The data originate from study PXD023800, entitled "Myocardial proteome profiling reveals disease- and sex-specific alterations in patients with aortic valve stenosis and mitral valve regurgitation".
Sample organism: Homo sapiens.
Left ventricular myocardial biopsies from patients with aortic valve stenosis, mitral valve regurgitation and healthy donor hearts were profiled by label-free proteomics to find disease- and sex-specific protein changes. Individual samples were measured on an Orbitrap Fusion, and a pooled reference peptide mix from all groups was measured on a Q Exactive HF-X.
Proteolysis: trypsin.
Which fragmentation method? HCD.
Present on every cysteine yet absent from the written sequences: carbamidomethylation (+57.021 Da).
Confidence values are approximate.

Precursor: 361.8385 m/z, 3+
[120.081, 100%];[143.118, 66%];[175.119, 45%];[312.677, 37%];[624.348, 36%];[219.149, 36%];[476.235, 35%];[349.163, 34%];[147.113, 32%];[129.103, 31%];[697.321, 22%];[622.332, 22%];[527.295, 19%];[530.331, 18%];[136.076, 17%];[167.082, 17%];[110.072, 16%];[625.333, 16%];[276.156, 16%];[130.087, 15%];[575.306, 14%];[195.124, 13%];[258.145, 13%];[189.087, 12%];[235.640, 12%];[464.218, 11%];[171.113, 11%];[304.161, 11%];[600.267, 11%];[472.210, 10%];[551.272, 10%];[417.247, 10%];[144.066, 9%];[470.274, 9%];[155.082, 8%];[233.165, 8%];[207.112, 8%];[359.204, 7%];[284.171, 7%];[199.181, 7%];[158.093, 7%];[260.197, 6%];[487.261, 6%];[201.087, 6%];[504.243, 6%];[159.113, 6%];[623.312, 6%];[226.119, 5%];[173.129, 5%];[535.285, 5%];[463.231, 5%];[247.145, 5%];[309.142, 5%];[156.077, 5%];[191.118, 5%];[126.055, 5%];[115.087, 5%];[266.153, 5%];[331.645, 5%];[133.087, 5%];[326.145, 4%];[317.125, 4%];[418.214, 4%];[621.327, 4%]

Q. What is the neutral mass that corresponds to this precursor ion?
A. Multiplying (m/z − 1.00728) by 3 gives a neutral mass of 1082.494 Da.

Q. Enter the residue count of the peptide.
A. 9 residues.

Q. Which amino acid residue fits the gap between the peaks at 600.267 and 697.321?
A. The spacing of 97.054 matches proline (P), whose residue mass is 97.053.

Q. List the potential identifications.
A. GIDTPQCHR (confidence 0.99)

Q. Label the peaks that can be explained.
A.
110.072  imm(H)
143.118  a2
158.093  y1-NH3
171.113  b2
175.119  y1
258.145  a3
349.163  y5 2+
472.210  y3
600.267  y4
697.321  y5

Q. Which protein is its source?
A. Laminin subunit beta-2 (LAMB2, P55268), residues 1149 to 1157.

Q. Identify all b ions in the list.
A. b2.

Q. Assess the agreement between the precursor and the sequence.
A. By calculation the m/z is 361.8382, which means an error of +0.9 ppm.

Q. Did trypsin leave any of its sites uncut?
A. No site was missed.